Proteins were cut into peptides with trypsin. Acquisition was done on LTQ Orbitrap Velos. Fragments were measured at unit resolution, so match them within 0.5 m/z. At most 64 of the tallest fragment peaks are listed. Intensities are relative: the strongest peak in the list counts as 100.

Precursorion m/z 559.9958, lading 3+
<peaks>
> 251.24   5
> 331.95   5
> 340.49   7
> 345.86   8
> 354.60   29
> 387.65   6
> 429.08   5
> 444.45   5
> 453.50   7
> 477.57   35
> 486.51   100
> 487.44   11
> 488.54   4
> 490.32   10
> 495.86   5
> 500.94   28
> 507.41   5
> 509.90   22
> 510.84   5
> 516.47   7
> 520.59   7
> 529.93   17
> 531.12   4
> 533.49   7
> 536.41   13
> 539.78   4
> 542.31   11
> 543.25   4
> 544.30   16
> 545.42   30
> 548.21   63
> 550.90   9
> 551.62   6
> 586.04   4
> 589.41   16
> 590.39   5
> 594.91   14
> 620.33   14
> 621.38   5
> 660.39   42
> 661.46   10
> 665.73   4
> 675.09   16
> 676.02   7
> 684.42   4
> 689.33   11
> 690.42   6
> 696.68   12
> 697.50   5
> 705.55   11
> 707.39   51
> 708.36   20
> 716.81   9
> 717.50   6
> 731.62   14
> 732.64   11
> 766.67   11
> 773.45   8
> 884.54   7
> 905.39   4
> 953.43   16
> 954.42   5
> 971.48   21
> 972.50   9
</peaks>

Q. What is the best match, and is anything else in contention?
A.
1. IHQQLSPTLAVMIVK [99%]

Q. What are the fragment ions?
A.
251.24 → b_2
486.51 → y_9++
490.32 → y_4
500.94 → b_9-H2O++
509.90 → b_9++
529.93 → y_10++
536.41 → b_10-H2O++
545.42 → b_10++
589.41 → y_5
590.39 → y_5 13C
594.91 → b_11++
620.33 → b_5
621.38 → b_5 13C
660.39 → y_6
661.46 → y_6 13C
689.33 → b_6-H2O
705.55 → y_13-H2O++
707.39 → b_6
708.36 → b_6 13C
716.81 → b_13++
766.67 → b_14++
773.45 → y_7
905.39 → b_8
971.48 → y_9
972.50 → y_9 13C

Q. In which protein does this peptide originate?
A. non-specific serine/threonine protein kinase (BEMITA_LOCUS13833, A0A9P0AP93), residues 6311 to 6325.

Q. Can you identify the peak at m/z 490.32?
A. At m/z 490.32: y_4, corresponding to the last 4 residues (MIVK), charge 1+.

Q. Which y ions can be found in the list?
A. y4, y5, y6, y7, y9 and y10.

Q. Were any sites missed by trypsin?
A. No missed cleavages.